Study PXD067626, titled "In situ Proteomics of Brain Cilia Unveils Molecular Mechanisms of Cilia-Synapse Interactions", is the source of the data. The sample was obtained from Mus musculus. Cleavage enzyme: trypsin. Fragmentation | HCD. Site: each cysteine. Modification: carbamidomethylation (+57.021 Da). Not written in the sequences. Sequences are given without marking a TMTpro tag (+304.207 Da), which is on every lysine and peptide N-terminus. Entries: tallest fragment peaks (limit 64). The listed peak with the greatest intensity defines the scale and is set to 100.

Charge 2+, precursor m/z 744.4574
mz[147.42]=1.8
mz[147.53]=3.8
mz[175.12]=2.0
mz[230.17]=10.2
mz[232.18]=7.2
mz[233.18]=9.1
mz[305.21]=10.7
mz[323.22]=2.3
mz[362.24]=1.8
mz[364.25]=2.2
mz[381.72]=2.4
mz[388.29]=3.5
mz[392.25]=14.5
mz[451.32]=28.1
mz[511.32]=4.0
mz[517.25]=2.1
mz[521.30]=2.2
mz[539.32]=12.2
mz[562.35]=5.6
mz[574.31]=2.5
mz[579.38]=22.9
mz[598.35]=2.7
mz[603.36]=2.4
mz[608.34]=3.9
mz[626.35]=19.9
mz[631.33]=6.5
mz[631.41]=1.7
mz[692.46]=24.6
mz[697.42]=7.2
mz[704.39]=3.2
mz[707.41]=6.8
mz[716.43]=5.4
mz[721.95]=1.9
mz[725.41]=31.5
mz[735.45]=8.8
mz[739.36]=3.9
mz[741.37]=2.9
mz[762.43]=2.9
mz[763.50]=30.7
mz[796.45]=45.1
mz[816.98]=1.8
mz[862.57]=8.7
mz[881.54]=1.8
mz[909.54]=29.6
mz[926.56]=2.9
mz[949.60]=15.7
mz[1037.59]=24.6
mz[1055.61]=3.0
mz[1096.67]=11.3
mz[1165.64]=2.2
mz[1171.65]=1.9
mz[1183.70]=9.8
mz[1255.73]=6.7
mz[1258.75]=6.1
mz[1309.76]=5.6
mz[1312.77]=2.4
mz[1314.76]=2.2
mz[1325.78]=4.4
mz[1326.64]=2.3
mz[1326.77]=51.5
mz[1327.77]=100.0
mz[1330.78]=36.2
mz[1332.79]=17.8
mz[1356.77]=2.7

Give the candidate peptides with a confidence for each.
SFSVALQK
Confidence: secure
Other candidates: none found

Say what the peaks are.
whole tag 305.21 | a1 364.25 | b1 392.25 | y1 451.32 | a2 511.32 | b2-18 521.30 | b2 539.32 | y2-17 562.35 | y2 579.38 | a3 598.35 | b3-18 608.34 | b3 626.35 | y3 692.46 | a4 697.42 | b4-18 707.41 | b4 725.41 | precursor-18^2 735.45 | y4 763.50 | b5 796.45 | y5 862.57 | a6 881.54 | b6 909.54 | y6 949.60 | b7 1037.59 | y7 1096.67

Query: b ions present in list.
b1, b2, b3, b4, b5, b6 and b7.

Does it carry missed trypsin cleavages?
No missed cleavages.

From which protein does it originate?
Exocyst complex component 6 (Exoc6, Q8R313), residues 225 to 232.

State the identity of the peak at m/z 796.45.
Ion b5 is the peak at m/z 796.45: the first 5 residues (SFSVA), charge 1+.